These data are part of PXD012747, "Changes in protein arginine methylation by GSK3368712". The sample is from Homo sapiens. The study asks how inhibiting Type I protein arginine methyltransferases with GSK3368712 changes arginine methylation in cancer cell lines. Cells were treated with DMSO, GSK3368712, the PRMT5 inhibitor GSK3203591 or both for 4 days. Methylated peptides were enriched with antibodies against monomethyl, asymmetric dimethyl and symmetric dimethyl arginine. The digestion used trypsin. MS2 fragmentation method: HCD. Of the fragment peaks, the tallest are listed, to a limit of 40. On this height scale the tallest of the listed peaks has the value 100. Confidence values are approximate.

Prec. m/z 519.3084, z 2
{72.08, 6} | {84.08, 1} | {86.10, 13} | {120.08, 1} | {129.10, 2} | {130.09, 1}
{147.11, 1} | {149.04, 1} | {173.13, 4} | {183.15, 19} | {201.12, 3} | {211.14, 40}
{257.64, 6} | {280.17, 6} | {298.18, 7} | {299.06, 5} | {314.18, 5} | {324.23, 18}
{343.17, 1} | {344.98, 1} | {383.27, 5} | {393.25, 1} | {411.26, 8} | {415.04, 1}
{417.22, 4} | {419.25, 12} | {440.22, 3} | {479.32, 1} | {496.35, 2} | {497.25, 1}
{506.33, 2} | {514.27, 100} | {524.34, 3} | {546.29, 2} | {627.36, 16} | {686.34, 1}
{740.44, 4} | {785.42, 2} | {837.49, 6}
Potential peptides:
1) LSPLLPGGGGR[Methyl] | confident, 99%
Modified residues: methylation on R11
Molecular formula: C46H80N14O13
Calculated monoisotopic mass: 1036.6029 Da
Precursor error: -0.7 ppm
Neutral mass: 1036.602 Da
Order taken from the database: L1-S2, G7-R11
Ions assigned:
| m/z | ion |
|---|---|
| 514.27 | y6 |
| 211.14 | int PL |
| 183.15 | int PL-CO |
| 324.23 | int PLL |
| 627.36 | y7 |
| 86.10 | immonium L/I |
| 419.25 | y9++ |
| 411.26 | b4 |
| 298.18 | b3 |
| 837.49 | y9 |
| 257.64 | y6++ |
| 280.17 | b3-H2O |
| 314.18 | y7++ |
| 383.27 | a4 |
| 173.13 | a2 |
| 417.22 | y5 |
| 740.44 | y8 |
| 201.12 | b2 |
| 524.34 | b5 |
| 496.35 | a5 |
| 506.33 | b5-H2O |
| 393.25 | b4-H2O |
| 343.17 | y4-NH3 |
| 497.25 | y6-NH3 |